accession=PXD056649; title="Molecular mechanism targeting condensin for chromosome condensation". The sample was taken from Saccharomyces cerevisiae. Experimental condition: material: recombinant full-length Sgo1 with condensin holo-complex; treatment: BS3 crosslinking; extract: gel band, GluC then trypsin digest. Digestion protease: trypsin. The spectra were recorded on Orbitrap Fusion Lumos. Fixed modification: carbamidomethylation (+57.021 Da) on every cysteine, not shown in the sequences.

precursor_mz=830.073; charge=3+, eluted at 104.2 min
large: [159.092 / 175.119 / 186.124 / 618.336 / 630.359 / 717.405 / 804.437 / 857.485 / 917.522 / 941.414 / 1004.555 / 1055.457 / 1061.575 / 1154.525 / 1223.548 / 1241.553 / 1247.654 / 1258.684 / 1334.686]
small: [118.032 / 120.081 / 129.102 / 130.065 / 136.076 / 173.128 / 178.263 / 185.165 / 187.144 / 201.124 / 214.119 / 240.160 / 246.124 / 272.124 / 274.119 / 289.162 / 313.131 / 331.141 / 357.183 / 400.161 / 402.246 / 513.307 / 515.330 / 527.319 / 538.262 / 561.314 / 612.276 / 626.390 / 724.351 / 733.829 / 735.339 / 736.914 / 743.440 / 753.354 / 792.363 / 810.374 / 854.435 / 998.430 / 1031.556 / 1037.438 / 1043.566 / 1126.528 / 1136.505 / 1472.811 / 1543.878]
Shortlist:
- ESIAHSQGMGGVSWGSISVGSWLR [99%]
Mods: none
Monoisotopic mass: 2487.1965 Da
Share of listed intensity explained: 73%
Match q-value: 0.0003
Species: Saccharomyces cerevisiae
Precursor neutral mass: 2487.197 Da
Peak annotations:
175.119,y1
561.314,y4
618.336,y5
717.405,y6
804.437,y7
917.522,y8
1004.555,y9
1061.575,y10
1247.654,y11
1334.686,y12
538.262,b5
753.354,b7
810.374,b8
941.414,b9
998.430,b10
1055.457,b11
1154.525,b12
1241.553,b13
1043.566,y10-H2O
735.339,b7-H2O
792.363,b8-H2O
1037.438,b11-H2O
1223.548,b13-H2O
612.276,b13-H2O++
733.829,b15-H2O++
1126.528,a12
173.128,int. SI-CO
201.124,int. SI
214.119,int. GGV
246.124,int. SW-CO
274.119,int. SW
313.131,int. SWG-H2O
331.141,int. SWG
159.092,imm(W)